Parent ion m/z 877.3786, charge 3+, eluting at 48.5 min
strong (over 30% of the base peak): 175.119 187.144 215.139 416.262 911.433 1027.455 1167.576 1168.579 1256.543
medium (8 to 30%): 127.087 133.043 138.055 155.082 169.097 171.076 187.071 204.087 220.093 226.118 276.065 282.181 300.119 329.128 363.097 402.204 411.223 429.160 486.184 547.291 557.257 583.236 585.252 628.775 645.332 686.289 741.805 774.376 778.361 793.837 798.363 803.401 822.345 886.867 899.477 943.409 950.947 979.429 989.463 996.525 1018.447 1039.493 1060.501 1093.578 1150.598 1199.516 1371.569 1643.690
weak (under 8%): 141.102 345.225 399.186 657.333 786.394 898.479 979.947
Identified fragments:
y(1) +R	175.119
y(3) +AV	345.225
y(4) +A	416.262
y(6) +ND	645.332
y(7) +E	774.376
y(8) +H	911.433
y(9) +Q	1039.493
y(10) +C[Carbamidomethyl]	1199.516
y(11) +G	1256.543
y(11)(2+)	628.775
y(12) +N[Deamidated]	1371.569
y(12)(2+)	686.289
y(14)(2+) +SQ	793.837
y(15) +G	1643.690
y(15)(2+)	822.345
y(16)(2+) +E	886.867
y(17)(2+) +L	943.409
y(19)(2+) +PA	1027.455
b(2) +TL	215.139
y(13)-NH3(2+)	741.805
y(19)-H2O(2+)	1018.447
b(4)-H2O	399.186
a(2)	187.144
internal-PA-CO	141.102
internal-PA	169.097
internal-EG	187.071
internal-DC[Carbamidomethyl]	276.065
internal-PAL	282.181
internal-C[Carbamidomethyl]PA	329.128
internal-SDC[Carbamidomethyl]	363.097
internal-PALE	411.223
imm. C(cam)	133.043
Best hit: TLSDC[Carbamidomethyl]PALEGSQN[Deamidated]GC[Carbamidomethyl]QHENDAAVR, probability 0.99
Mods: carbamidomethylation on C5, deamidation on N13 and carbamidomethylation on C15
Calculated mass: 2629.1133 Da
Precursor mass error: +0.3 ppm
From protein: Lysyl oxidase homolog 4 (LOXL4, Q96JB6)
Protein positions: 386-409
Order not shown by the fragments: T1-L2, S3-C5, P6-A7, S11-Q12, N19-D20, A22-V23

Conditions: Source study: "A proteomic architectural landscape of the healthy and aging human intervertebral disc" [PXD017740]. Source organism: Homo sapiens. Pulverised disc tissue extracted with 4M GuHCl, ethanol precipitated, reduced/alkylated, trypsin/LysC digested, high-pH reversed-phase fractionated into 4 fractions; nanoLC C18 50 cm, Orbitrap Fusion Lumos, positive DDA, HCD, label-free MaxQuant LFQ. Peptides were produced with trypsin as the protease. Tandem mass spectra were obtained on Orbitrap Fusion Lumos by means of HCD fragmentation.